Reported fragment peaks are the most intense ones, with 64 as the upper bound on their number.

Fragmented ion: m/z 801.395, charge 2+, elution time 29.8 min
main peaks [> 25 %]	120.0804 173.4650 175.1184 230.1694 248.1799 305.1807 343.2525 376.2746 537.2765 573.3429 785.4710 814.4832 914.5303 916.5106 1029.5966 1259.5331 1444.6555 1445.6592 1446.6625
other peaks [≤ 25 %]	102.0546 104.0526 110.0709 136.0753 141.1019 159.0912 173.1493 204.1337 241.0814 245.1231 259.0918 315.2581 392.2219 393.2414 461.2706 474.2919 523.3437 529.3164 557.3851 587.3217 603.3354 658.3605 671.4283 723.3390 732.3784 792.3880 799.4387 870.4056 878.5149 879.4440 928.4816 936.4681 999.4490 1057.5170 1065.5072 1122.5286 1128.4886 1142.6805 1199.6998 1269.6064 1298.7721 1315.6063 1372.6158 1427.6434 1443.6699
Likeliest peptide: (tmt)-LMEEFGEGFASR
Confidence: near certain
Mods: a TMT 6/10/11-plex tag on the N-terminus; Calculated monoisotopic mass: 1600.7758 Da; Cleavages seen: 10 of 11; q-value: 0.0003; Protein: Nucleoporin NUP133 (NUP133, G0S9A7); Residues: 980-991; Neutral mass: 1600.775 Da; Stretches of unproven order: A10-S11
Annotated peaks: 175.1184 y1 +R, 537.2765 y5, 723.3390 y7 +GE, 870.4056 y8 +F, 999.4490 y9 +E, 1128.4886 y10 +E, 1259.5331 y11 +M, 343.2525 b1 +(tmt)-L, 474.2919 b2 +M, 603.3354 b3 +E, 732.3784 b4 +E, 879.4440 b5 +F, 936.4681 b6 +G, 1065.5072 b7 +E, 1122.5286 b8 +G, 1269.6064 b9 +F, 245.1231 y2-NH3, 315.2581 a1, 792.3880 precursor-H2O++, 102.0546 imm. E, 104.0526 imm. M, 120.0804 imm. F, 230.1694 tag ion

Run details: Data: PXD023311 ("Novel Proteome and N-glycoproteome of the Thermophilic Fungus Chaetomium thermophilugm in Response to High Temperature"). The sample under study is from Thermochaetoides thermophila. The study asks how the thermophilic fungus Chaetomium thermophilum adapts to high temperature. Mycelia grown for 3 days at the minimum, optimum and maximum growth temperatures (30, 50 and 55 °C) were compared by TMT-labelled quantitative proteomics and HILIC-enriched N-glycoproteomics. Enzyme: trypsin. Data were collected with HCD fragmentation on Q Exactive Plus.